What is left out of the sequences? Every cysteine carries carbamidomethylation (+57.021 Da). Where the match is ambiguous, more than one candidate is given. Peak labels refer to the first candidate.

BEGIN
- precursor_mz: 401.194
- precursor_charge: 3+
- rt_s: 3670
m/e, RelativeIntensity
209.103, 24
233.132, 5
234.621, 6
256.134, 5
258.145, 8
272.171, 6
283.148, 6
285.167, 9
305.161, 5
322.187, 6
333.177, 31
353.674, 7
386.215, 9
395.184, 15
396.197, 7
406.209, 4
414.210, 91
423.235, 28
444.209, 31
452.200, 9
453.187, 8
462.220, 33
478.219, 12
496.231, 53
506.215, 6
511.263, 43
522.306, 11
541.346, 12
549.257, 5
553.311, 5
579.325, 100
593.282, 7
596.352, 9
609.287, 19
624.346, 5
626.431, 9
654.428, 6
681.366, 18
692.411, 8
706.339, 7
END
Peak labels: 333.177 y3 +GQ[Deamidated]K, 462.220 y4 +E, 609.287 y5 +F, 706.339 y6 +P, 353.674 y6 2+, 209.103 b2 +AH, 395.184 b3 +W, 496.231 b4 +T, 593.282 b5 +P, 258.145 y2-H2O, 444.209 y4-H2O, 478.219 b4-H2O
ID: AHWTPFEGQ[Deamidated]K, probability 99%
Monoisotopic mass: 1200.5564 Da; Matched intensity: 36%; Bond coverage: 6 of 9; Protein match: Multifunctional protein CAD (CAD, P27708); Residues whose order the peaks leave open: A1-H2, G8-K10

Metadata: Material from Homo sapiens was analysed. The digesting enzyme was trypsin. Spectra were acquired by HCD fragmentation.